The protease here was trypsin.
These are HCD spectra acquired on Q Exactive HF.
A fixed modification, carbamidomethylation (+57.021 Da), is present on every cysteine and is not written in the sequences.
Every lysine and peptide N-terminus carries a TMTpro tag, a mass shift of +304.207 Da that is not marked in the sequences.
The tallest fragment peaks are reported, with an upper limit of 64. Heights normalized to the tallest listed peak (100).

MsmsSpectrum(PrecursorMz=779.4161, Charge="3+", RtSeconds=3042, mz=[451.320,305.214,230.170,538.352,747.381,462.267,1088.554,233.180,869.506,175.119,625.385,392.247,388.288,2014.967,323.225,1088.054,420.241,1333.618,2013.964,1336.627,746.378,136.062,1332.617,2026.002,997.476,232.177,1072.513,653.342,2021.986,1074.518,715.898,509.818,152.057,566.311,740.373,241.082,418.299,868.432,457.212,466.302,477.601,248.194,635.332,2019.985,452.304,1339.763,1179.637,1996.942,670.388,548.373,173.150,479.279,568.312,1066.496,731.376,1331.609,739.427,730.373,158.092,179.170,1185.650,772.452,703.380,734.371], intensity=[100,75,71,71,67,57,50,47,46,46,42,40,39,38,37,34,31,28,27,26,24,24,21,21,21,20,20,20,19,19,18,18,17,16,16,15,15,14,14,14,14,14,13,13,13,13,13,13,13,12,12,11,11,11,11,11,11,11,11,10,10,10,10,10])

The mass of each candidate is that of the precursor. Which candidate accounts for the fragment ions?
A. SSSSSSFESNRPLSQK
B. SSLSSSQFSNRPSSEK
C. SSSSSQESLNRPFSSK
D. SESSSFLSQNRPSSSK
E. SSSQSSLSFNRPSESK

C
Matched b and y fragment ions: 6 for A, 3 for B, 15 for C, 4 for D and 6 for E.

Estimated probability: 99%
Ions assigned:
451.320: y1
538.352: y2
625.385: y3
772.452: y4
869.506: y5
1339.763: y9
670.388: y9++
392.247: b1
479.279: b2
566.311: b3
653.342: b4
740.373: b5
868.432: b6
997.476: b7
734.371: b11++
635.332: b4-H2O
1066.496: b8-H2O
305.214: tag ion